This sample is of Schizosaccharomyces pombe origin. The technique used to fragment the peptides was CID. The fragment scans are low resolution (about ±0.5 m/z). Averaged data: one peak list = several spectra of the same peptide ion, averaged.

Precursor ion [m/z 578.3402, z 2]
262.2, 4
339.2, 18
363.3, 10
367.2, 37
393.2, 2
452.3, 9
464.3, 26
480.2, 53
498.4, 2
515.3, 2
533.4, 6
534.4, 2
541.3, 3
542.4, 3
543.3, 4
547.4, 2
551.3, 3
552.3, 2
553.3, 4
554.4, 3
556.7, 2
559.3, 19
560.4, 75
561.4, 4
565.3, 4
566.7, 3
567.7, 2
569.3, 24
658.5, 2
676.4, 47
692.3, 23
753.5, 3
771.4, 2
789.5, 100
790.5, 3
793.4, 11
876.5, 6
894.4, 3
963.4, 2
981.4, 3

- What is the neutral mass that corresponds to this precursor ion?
  1154.666 Da, calculated as (m/z − 1.00728) × 2.

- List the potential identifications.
  #1 Q[-17.0265]VGVIVLTTSR (confident, 99%)

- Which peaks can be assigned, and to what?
  262.2: y2 | 363.3: y3 | 464.3: y4 | 676.4: y6 | 789.5: y7 | 367.2: b4 | 480.2: b5 | 692.3: b7 | 793.4: b8 | 894.4: b9 | 981.4: b10 | 559.3: y5-H2O | 560.4: y5-NH3 | 658.5: y6-H2O | 771.4: y7-H2O | 876.5: b9-H2O | 339.2: a4 | 452.3: a5 | 551.3: a6 | 569.3: precursor-H2O++ | 790.5: y7 13C